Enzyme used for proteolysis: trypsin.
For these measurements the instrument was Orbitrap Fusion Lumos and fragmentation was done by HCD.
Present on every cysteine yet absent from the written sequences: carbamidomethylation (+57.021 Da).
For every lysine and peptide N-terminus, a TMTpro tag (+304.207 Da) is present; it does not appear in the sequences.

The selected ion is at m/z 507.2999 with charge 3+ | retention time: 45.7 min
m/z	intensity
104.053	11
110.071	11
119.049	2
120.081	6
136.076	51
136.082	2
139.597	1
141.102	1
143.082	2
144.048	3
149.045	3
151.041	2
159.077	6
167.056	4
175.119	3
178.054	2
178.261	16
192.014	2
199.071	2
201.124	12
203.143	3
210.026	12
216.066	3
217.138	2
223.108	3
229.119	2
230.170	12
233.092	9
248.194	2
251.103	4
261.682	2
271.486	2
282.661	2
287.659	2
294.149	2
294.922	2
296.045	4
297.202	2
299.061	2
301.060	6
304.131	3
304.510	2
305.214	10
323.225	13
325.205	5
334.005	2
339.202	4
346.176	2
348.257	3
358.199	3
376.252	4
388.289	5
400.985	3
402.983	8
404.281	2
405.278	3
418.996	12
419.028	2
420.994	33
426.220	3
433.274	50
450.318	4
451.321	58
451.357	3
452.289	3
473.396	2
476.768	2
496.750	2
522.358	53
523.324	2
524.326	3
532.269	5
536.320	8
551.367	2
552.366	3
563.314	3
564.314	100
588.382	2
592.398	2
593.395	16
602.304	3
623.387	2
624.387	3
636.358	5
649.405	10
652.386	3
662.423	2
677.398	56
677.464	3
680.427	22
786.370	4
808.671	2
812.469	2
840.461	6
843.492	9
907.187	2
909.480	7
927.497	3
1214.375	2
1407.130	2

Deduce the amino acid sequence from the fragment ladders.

Converting the precursor at m/z 507.2999 (3+) to neutral mass gives 1518.878 Da.

We read the y series from the C-terminus, starting from water plus a proton (19.018):
y1 451.321: +432.303 = K(+304.21)
y2 522.358: +71.037 = A
y3 593.395: +71.037 = A
y4 680.427: +87.032 = S
y5 843.492: +163.065 = Y
Taking the last y ion from MH+ leaves 676.39 = a gap that this step does not resolve

b ions: N-terminus first, starting mass one proton (1.007):
b1 433.274: +432.267 = Q with the terminal +304.21
b2 564.314: +131.040 = M
b3 677.398: +113.084 = L/I
b4 840.461: +163.063 = Y
b5 927.497: +87.036 = S
From the last b ion up to MH+ less water: 574.38 = a gap that this step does not resolve

The peptide assignment is QMIYSAAK, for which the calculated mass is 1518.873 Da. The steps do not tell L from I, so the letters chosen there are not shown by the ladders.

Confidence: 99%
Annotation:
imm M 104.053
imm Y 136.076
int. AA 143.082
int. SA 159.077
int. YS-CO 223.108
int. YS-H2O 233.092
int. YS 251.103
y_2++ 261.682
y_3++ 297.202
whole tag 305.214
a_1 405.278
b_1 433.274
y_1 451.321
y_2 522.358
a_2 536.320
b_2 564.314
y_3 593.395
a_3 649.405
y_4-H2O 662.423
b_3 677.398
y_4 680.427
a_4 812.469
b_4 840.461
y_5 843.492
b_5-H2O 909.480
b_5 927.497